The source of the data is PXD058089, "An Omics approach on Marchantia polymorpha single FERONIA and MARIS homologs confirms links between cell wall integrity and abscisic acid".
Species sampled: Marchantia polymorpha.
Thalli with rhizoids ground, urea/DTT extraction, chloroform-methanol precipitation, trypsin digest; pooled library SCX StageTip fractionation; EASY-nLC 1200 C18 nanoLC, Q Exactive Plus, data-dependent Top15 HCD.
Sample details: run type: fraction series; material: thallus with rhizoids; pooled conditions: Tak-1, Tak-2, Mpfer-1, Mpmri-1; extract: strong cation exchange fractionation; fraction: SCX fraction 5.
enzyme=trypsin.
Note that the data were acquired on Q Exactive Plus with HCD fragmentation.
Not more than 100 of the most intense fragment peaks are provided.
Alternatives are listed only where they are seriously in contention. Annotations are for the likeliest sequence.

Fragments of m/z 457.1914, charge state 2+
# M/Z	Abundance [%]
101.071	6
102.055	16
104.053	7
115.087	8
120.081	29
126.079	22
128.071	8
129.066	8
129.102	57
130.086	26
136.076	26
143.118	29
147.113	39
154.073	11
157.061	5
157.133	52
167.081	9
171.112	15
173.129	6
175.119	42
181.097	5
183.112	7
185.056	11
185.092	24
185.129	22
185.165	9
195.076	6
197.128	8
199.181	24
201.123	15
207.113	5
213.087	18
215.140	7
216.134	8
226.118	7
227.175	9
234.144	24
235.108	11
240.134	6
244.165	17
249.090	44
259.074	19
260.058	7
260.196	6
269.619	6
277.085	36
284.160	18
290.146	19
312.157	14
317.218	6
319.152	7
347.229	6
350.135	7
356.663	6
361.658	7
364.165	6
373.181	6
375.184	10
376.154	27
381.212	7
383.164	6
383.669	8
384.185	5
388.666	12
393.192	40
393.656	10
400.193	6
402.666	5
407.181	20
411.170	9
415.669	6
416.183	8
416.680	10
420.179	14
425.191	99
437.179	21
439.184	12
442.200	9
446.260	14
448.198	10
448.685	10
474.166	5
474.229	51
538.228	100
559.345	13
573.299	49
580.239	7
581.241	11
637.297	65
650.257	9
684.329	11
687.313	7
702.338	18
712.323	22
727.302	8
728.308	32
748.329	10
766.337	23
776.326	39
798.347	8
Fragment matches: {"102.055": "imm(E)", "104.053": "imm(M)", "175.119": "y1", "213.087": "b2-CH4SO", "249.090": "a2", "259.074": "b2-H2O", "269.619": "y4²⁺", "277.085": "b2", "290.146": "y2", "312.157": "b3-CH4SO", "319.152": "y5²⁺", "373.181": "y3-CH4SO", "376.154": "b3", "383.669": "y6²⁺", "425.191": "precursor-CH4SO²⁺", "437.179": "y3", "474.229": "y4-CH4SO", "538.228": "y4", "573.299": "y5-CH4SO", "637.297": "y5", "702.338": "y6-CH4SO", "748.329": "y6-H2O", "766.337": "y6"}
What it could be:
1. M(ox)EVTM(ox)DR: very strong, 99%
Molecular formula: C34H60N10O15S2; Theoretical neutral mass: 912.3681 Da; Mass error: +0.2 ppm; Backbone bonds with an ion: 6 of 6; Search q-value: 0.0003; Precursor neutral mass: 912.368 Da